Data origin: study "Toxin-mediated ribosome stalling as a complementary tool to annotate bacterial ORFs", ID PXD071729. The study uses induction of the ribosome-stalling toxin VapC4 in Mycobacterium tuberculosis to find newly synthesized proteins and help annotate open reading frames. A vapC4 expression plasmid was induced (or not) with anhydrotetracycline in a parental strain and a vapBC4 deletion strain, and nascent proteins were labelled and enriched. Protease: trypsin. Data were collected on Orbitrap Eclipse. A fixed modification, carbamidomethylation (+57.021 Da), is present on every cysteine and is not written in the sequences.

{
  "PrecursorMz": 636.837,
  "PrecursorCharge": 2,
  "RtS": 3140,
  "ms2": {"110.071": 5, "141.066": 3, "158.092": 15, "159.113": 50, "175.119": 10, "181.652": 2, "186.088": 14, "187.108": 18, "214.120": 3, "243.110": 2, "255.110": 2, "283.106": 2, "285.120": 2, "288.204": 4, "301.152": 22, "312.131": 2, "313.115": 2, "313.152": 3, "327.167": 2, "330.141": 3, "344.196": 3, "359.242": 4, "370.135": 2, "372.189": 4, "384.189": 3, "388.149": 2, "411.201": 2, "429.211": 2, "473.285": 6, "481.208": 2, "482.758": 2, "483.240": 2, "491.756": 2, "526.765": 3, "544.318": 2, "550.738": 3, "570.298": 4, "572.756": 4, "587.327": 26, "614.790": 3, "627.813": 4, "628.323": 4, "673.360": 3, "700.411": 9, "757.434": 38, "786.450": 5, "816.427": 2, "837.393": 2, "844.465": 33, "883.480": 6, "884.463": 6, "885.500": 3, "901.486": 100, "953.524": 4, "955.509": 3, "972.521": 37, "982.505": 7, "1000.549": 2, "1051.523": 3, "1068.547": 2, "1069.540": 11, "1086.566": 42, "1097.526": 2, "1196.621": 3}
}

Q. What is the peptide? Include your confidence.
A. SVNAGSGINNALR (99%)

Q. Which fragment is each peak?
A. 158.092 -> y1-NH3; 159.113 -> a2; 175.119 -> y1; 186.088 -> int NA; 187.108 -> b2; 214.120 -> int VN; 243.110 -> int NAG; 288.204 -> y2; 301.152 -> b3; 330.141 -> int NAGS; 344.196 -> a4; 359.242 -> y3; 372.189 -> b4; 411.201 -> b5-H2O; 429.211 -> b5; 473.285 -> y4; 570.298 -> y5-NH3; 587.327 -> y5; 628.323 -> precursor-NH3 2+; 700.411 -> y6; 757.434 -> y7; 844.465 -> y8; 883.480 -> y9-H2O; 884.463 -> y9-NH3; 901.486 -> y9; 972.521 -> y10; 1069.540 -> y11-NH3; 1086.566 -> y11

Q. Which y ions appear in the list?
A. y1, y2, y3, y4, y5, y6, y7, y8, y9, y10 and y11.

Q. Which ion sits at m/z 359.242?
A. It is y3 at m/z 359.242: the last 3 residues (ALR), charge 1+.

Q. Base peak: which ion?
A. What appears at m/z 901.486 is y9, namely the last 9 residues (GSGINNALR), charge 1+.